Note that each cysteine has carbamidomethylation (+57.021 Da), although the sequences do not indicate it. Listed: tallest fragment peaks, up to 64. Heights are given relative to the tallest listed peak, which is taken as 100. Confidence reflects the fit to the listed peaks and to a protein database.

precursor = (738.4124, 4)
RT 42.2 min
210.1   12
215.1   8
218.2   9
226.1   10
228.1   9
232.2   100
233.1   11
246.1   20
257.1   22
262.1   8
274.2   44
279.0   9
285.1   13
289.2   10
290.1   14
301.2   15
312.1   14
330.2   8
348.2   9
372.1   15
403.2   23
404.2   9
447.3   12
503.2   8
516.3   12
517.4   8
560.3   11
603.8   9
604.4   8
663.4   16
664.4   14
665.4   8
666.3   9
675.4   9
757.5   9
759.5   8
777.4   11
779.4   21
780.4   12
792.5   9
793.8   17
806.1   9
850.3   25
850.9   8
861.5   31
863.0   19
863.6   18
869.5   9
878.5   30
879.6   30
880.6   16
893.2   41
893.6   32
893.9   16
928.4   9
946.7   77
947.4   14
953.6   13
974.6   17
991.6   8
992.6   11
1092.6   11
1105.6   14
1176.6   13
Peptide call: ICEGIR(me2)PQIMNGPLHPRPLVALLDGR
Chance of being right: 85%
Not ruled out: none
Precursor error: +1.6 ppm
Explained intensity: 38%
From protein: C-terminal-binding protein 2 (CTBP2, P56545)
Position in protein: 17-42
Observed mass: 2949.620 Da
Stretches of unproven order: G4-R6, P7-I9, P13-R17, P18-D24, G25-R26
Marked peaks:
* 215.1 = y2-NH3
* 232.2 = y2
* 246.1 = a2
* 274.2 = b2
* 330.2 = y3-NH3
* 403.2 = b3
* 757.5 = b6
* 777.4 = y14^2
* 793.8 = y21^3 or b21^3
* 806.1 = y15^2
* 863.0 = y16^2
* 893.2 = y24^3
* 928.4 = y17^2
* 946.7 = y25^3
* 953.6 = y9

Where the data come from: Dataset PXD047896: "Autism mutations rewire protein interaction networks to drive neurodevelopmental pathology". Derived from Homo sapiens. Sample details: method: Orbitrap Fusion Lumos, label-free. The proteins were cleaved with trypsin. Fragmentation | HCD. Fragments were measured at unit resolution, so match them within 0.5 m/z.